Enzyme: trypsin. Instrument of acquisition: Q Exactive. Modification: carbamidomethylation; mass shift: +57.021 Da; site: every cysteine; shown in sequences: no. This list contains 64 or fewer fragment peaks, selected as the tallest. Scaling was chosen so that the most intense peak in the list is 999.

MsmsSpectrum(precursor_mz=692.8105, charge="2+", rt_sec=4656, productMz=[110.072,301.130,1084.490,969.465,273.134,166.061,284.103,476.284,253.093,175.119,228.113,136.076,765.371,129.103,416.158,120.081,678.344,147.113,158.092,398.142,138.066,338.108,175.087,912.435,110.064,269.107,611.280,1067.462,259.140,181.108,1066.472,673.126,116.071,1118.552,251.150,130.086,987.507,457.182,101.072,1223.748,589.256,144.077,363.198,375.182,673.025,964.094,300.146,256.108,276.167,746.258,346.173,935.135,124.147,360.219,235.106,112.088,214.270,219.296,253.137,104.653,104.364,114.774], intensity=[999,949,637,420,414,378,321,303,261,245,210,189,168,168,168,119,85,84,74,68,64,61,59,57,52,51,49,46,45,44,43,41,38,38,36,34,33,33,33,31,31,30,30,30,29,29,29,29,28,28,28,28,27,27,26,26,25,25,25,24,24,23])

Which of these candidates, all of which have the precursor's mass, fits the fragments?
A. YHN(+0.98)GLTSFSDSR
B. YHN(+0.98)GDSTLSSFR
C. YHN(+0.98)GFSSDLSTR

C, sequence YHN(+0.98)GFSSDLSTR. Matched b and y fragment ions: 7 for A, 7 for B and 11 for C.

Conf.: high, 99%
Identified fragments: 175.119 -> y1, 276.167 -> y2, 363.198 -> y3, 476.284 -> y4, 678.344 -> y6, 765.371 -> y7, 969.465 -> y9, 1084.490 -> y10, 611.280 -> y11²⁺, 301.130 -> b2, 416.158 -> b3, 158.092 -> y1-NH3, 259.140 -> y2-NH3, 346.173 -> y3-NH3, 1067.462 -> y10-NH3, 273.134 -> a2, 235.106 -> int FS, 253.093 -> int HN(+0.98), 457.182 -> int HN(+0.98)GF, 110.072 -> H immonium, 112.088 -> R-NH3 immonium, 120.081 -> F immonium, 136.076 -> Y immonium